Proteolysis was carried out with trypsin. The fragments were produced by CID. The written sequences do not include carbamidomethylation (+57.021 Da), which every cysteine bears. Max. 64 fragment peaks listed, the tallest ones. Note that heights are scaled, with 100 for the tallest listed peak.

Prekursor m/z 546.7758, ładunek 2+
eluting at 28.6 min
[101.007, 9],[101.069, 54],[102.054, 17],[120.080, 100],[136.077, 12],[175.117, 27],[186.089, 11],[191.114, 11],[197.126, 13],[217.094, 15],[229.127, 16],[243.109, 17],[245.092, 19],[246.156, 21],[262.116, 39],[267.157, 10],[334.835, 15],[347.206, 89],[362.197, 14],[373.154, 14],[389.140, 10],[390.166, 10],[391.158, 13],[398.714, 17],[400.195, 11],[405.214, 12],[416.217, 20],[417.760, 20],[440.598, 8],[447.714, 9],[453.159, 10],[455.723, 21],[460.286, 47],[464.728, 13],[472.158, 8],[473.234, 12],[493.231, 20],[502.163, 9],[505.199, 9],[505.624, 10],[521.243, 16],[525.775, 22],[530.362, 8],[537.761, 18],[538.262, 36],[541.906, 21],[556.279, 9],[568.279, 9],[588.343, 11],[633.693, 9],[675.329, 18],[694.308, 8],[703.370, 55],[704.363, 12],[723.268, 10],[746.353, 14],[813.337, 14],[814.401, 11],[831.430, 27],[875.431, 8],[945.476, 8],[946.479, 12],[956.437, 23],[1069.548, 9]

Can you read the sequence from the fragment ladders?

Precursor m/z = 546.7758, charge = 2+, neutral mass = 1091.537 Da.

Reading from the C-terminal end, the y series starts at water plus a proton (19.018):
y1 175.117: +156.099 = R
y2 246.156: +71.039 = A
y3 347.206: +101.050 = T
y4 460.286: +113.080 = L/I
y5 588.343: +128.057 = Q
y6 703.370: +115.027 = D
y7 831.430: +128.060 = Q
y8 945.476: +114.046 = N
Going from the last y ion to the whole peptide (MH+): 147.07 = F

b series read N-terminus first; origin at a proton (1.007):
b2 262.116: +261.109 = a gap that fits F + N (order open)
b4 505.199: +243.083 = a gap that fits D + Q, or E + N, or G + W (order open)
b6 746.353: +241.154 = a gap that fits L/I + Q (order open)
How far from the last b ion to MH+ minus water? 328.18 = a gap (residues unknown)

The matched peptide is FNQDQITAR, calculated mass 1091.536 Da. Telling L from I takes more than these masses.

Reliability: 99%
Annotation:
120.08	immonium F
347.21	y3
703.37	y6
101.07	immonium Q
460.29	y4
262.12	b2
538.26	precursor-NH3²⁺
831.43	y7
175.12	y1
246.16	y2
416.22	y7²⁺
245.09	b2-NH3
537.76	precursor-H2O²⁺
243.11	int. NQ
229.13	y2-NH3
746.35	b6
373.15	b3-NH3
464.73	y8-NH3²⁺
473.23	y8²⁺
588.34	y5
814.40	y7-NH3
505.20	b4
945.48	y8